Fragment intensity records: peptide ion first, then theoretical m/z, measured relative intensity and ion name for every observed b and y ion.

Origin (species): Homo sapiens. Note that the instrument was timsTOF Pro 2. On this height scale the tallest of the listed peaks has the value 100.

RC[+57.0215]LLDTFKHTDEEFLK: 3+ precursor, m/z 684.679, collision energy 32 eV
(407.265 19.9) [y3]
(509.746 100.0) [y8++]
(536.308 18.9) [y4]
(573.793 30.6) [y9++]
(586.306 35.3) [b9++]
(636.830 34.3) [b10++]
(647.327 31.6) [y10++]
(658.334 40.0) [b5]
(665.350 23.6) [y5]
(694.343 32.6) [b11++]
(697.851 26.9) [y11++]
(758.864 7.0) [b12++]
(759.382 28.4) [b6]
(780.377 12.9) [y6]
(823.386 5.0) [b13++]
(881.425 44.5) [y7]
(896.920 29.9) [b14++]
(906.450 22.9) [b7]
(948.464 31.3) [y15++]
(953.462 31.1) [b15++]
(1018.484 34.3) [y8]
(1034.545 21.1) [b8]
(1146.579 13.4) [y9]

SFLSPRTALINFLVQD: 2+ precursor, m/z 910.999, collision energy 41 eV
(235.108 69.7) [b2]
(262.103 54.9) [y2]
(348.192 54.9) [b3]
(361.172 57.0) [y3]
(435.224 39.4) [b4]
(474.256 67.6) [y4]
(532.277 88.7) [b5]
(621.324 73.2) [y5]
(688.378 50.7) [b6]
(735.367 100.0) [y6]
(789.425 52.1) [b7]
(848.451 31.7) [y7]
(860.462 60.5) [b8]
(973.547 52.1) [b9]
(1032.572 53.5) [y9]
(1086.631 71.1) [b10]
(1200.674 71.1) [b11]
(1347.742 19.0) [b12]
(1386.774 73.9) [y12]
(1460.826 44.4) [b13]
(1559.894 48.6) [b14]

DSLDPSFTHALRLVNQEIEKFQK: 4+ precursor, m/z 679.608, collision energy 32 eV
(203.066 50.0) [b2]
(316.150 42.0) [b3]
(422.240 56.2) [y3]
(431.177 66.1) [b4]
(550.335 100.0) [y4]
(582.306 94.6) [y9++]
(858.494 68.8) [y14++]
(921.504 64.3) [y7]
(927.023 81.2) [y15++]
(977.547 70.6) [y16++]
(1163.605 58.9) [y9]

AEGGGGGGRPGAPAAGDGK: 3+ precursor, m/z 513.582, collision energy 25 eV
(315.130 35.9) [b4]
(420.714 54.4) [y10++]
(447.220 13.1) [y5]
(527.275 66.7) [y12++]
(555.786 54.4) [y13++]
(584.297 100.0) [y14++]
(612.808 51.5) [y15++]
(615.310 16.0) [y7]
(641.318 50.6) [y16++]
(669.829 94.9) [y17++]
(734.350 60.7) [y18++]
(840.421 17.7) [y10]

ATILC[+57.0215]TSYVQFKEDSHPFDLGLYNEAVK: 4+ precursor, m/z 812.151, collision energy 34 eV
(246.181 68.1) [y2]
(286.176 73.6) [b3]
(399.260 62.5) [b4]
(559.291 95.1) [b5]
(660.339 61.8) [b6]
(683.356 98.6) [y12++]
(795.402 50.7) [y14++]
(828.901 100.0) [b14++]
(893.473 47.9) [y8]
(917.436 55.6) [y16++]
(940.946 84.0) [b16++]
(1006.557 13.9) [y9]
(1009.502 57.6) [b9]
(1055.018 73.6) [y18++]
(1119.047 66.7) [y19++]
(1293.629 81.9) [y22++]

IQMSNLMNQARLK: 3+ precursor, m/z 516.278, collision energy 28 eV
(242.150 42.7) [b2]
(373.190 69.7) [b3]
(416.298 48.3) [y3]
(487.335 60.7) [y4]
(544.306 27.6) [y9++]
(574.265 50.3) [b5]
(587.822 100.0) [y10++]
(615.394 75.9) [y5]
(653.342 90.3) [y11++]
(687.349 65.5) [b6]
(717.371 75.2) [y12++]
(729.437 68.3) [y6]
(860.477 88.3) [y7]
(973.561 42.7) [y8]
(1087.604 42.7) [y9]
(1174.636 62.7) [y10]